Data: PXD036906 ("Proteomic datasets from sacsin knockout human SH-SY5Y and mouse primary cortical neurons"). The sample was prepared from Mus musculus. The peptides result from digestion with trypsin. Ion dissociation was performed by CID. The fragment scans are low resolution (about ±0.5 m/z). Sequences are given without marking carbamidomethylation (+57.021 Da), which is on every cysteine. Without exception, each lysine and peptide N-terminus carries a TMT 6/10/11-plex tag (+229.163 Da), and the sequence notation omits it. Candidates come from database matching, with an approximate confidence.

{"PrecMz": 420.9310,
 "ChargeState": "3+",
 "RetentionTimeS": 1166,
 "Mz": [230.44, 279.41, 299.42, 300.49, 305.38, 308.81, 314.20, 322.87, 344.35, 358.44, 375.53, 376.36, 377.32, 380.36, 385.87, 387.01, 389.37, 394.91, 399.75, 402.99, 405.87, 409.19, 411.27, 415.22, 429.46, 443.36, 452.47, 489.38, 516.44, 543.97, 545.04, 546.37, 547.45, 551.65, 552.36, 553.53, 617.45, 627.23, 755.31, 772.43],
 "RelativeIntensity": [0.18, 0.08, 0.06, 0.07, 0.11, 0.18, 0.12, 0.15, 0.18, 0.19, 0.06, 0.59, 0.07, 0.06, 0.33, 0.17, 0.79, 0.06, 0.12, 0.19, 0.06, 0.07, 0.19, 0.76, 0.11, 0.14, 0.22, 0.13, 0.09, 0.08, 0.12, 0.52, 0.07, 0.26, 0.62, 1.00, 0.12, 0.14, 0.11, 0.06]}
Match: RGNSAGIK
Estimated confidence: confident
Modified residues: only the fixed ones; Chemical formula: C48[13C]8H99N15[15N]2O15; Mass error: -0.3 ppm; Share of listed intensity explained: 26%; Bond coverage: 6 of 7; From protein: PDZ domain-containing protein 8 (Pdzd8, B9EJ80); Species: Mus musculus; Residues whose order the peaks leave open: R1-G2
Peak labels: 376.36 [y1], 489.38 [y2], 546.37 [y3], 617.45 [y4], 443.36 [b2], 279.41 [b3(2+)], 322.87 [b4(2+)], 358.44 [b5(2+)], 772.43 [b6], 429.46 [y7-H2O(2+)], 377.32 [y1 13C], 547.45 [y3 13C]